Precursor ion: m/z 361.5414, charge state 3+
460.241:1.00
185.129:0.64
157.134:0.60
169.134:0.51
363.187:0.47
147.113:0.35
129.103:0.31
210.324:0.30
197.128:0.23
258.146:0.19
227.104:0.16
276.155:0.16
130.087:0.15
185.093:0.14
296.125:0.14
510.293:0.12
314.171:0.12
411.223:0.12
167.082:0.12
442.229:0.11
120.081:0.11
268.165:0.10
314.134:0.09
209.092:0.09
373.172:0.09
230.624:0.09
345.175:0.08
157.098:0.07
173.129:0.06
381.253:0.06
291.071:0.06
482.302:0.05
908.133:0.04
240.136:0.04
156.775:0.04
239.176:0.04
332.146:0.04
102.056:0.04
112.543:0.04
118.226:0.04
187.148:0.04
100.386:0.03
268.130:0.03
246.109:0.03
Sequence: ALEPVIPSEK
Posterior probability: 99%
Modified residues: none
Chemical formula: C49H83N11O16
Calculated monoisotopic mass: 1081.6019 Da
Matched intensity: 83%
Cleavages seen: 8 of 9
Organism: Bacillus subtilis
Observed mass: 1081.602 Da
Order taken from the database: A1-L2
Fragment matches:
460.241:1.00 <y4>
185.129:0.64 <b2>
157.134:0.60 <a2>
169.134:0.51 <internal PV-CO>
363.187:0.47 <y3>
147.113:0.35 <y1>
129.103:0.31 <y1-H2O>
210.324:0.30 <unknown>
197.128:0.23 <internal PV>
258.146:0.19 <y2-H2O>
227.104:0.16 <internal EP>
276.155:0.16 <y2>
130.087:0.15 <y1-NH3>
185.093:0.14 <internal PS>
296.125:0.14 <internal PSE-H2O>
510.293:0.12 <b5>
314.171:0.12 <b3>
411.223:0.12 <b4>
167.082:0.12 <internal PS-H2O>
442.229:0.11 <y4-H2O>
120.081:0.11 <unknown>
268.165:0.10 <unknown>
314.134:0.09 <internal PSE>
209.092:0.09 <internal EP-H2O>
373.172:0.09 <unknown>
230.624:0.09 <y4(2+)>
345.175:0.08 <y3-H2O>
157.098:0.07 <internal PS-CO>
173.129:0.06 <unknown>
381.253:0.06 <unknown>
291.071:0.06 <unknown>
482.302:0.05 <unknown>
908.133:0.04 <unknown>
240.136:0.04 <unknown>
156.775:0.04 <unknown>
239.176:0.04 <unknown>
332.146:0.04 <unknown>
102.056:0.04 <immonium E>
112.543:0.04 <unknown>
118.226:0.04 <unknown>
187.148:0.04 <unknown>
100.386:0.03 <unknown>
268.130:0.03 <unknown>
246.109:0.03 <unknown>

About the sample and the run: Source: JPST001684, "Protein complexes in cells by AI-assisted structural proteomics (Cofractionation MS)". The sample originates from Bacillus subtilis subsp. subtilis str. 168. Experimental condition: strain: 168. Digested with trypsin. Recorded on Q Exactive.